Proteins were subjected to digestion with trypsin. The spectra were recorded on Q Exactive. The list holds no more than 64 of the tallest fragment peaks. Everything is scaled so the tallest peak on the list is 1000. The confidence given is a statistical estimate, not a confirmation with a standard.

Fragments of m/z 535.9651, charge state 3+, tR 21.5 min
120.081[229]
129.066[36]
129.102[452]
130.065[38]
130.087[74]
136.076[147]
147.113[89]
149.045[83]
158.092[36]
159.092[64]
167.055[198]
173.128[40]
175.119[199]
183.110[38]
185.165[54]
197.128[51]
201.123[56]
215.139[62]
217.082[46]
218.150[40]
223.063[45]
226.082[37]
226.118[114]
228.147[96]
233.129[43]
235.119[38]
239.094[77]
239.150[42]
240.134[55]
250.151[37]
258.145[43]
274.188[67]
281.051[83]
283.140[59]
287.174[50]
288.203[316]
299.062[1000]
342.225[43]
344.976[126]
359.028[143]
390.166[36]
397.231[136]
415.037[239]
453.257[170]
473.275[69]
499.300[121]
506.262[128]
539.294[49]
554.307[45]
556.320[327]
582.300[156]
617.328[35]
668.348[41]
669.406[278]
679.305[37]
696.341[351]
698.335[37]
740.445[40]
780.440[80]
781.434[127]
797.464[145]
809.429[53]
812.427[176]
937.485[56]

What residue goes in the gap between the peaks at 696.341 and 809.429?
The peaks are 113.088 apart, matching leucine or isoleucine (L/I) with residue mass 113.084.

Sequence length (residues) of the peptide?
14 amino acid residues.

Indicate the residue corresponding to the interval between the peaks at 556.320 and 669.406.
The difference is 113.086, which corresponds to leucine or isoleucine (L/I), residue mass 113.084.

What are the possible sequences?
RAPQENIQLGPQVR
Est. probability: 0.99

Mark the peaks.
158.092 y1-NH3; 175.119 y1; 228.147 b2; 250.151 y4++; 274.188 y2; 283.140 b5-NH3++; 453.257 b4; 499.300 y4; 539.294 y5-NH3; 554.307 a5; 556.320 y5; 582.300 b5; 668.348 a6; 669.406 y6; 696.341 b6; 780.440 y7-NH3; 781.434 a7; 797.464 y7; 809.429 b7; 937.485 b8

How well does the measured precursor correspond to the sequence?
A theoretical m/z of 535.9655 puts the error at -0.8 ppm.

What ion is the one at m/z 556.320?
Peak m/z 556.320 -> y5: the last 5 residues (GPQVR), charge 1+.

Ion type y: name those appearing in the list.
y1, y2, y4, y5, y6 and y7.